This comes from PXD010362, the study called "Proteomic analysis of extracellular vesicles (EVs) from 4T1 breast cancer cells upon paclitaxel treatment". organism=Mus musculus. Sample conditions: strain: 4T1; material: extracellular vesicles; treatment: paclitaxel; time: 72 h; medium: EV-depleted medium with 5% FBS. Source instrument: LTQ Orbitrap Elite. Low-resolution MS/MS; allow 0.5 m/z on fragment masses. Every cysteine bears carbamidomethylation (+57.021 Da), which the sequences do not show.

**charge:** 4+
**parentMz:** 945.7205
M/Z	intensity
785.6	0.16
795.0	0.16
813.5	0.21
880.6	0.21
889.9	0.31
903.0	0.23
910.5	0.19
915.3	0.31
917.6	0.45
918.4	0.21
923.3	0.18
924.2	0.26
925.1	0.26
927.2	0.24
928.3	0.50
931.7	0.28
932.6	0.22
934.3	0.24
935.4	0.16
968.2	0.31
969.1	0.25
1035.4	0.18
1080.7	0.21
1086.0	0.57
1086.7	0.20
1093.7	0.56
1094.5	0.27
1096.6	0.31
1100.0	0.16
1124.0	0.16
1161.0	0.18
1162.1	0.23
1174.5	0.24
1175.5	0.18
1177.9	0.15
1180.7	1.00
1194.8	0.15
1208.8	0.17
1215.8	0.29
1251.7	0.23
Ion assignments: nothing assigned
First choice: unknown